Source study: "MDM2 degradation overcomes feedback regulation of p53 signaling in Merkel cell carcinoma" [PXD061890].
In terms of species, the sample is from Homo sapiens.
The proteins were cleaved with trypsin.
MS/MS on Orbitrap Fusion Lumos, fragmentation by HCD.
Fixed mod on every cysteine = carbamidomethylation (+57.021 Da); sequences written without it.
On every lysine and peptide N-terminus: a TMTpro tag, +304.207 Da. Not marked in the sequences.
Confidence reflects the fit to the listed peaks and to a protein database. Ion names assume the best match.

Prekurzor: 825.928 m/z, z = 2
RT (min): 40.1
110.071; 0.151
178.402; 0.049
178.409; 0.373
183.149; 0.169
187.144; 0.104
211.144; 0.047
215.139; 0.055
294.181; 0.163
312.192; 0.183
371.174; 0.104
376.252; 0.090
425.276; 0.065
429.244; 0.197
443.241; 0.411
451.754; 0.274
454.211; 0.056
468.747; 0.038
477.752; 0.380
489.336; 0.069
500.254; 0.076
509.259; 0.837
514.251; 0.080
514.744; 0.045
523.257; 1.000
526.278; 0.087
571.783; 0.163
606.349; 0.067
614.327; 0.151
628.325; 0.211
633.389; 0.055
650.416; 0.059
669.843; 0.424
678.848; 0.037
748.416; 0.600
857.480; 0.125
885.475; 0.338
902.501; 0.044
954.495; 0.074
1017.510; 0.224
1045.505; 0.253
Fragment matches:
* 606.349 = y5
* 376.252 = b1
* 489.336 = b2
* 633.389 = b4
* 748.416 = b5
* 885.475 = b6
* 443.241 = b6++
* 1045.505 = b7
* 523.257 = b7++
* 571.783 = b8++
* 628.325 = b9++
* 678.848 = b10++
* 514.251 = b7-H2O++
* 669.843 = b10-H2O++
* 857.480 = a6
* 1017.510 = a7
* 183.149 = internal PI-CO
* 187.144 = internal IT-CO
* 211.144 = internal PI
* 215.139 = internal IT
* 294.181 = internal PIT-H2O
* 312.192 = internal PIT
* 371.174 = internal CPI
* 425.276 = internal PITL
* 110.071 = imm. H
Candidate: ALGSDHCPITLY (prob. 0.99)
Mods: only the fixed ones | Molecular formula: C67[13C]7H116N16[15N]2O22S | Calculated mass: 1649.8408 Da | Share of listed intensity explained: 65% | Cleavages seen: 9 of 11 | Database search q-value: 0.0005 | Observed mass: 1649.841 Da | Specificity: one end was not made by the enzyme | Stretches of unproven order: G3-S4, L11-Y12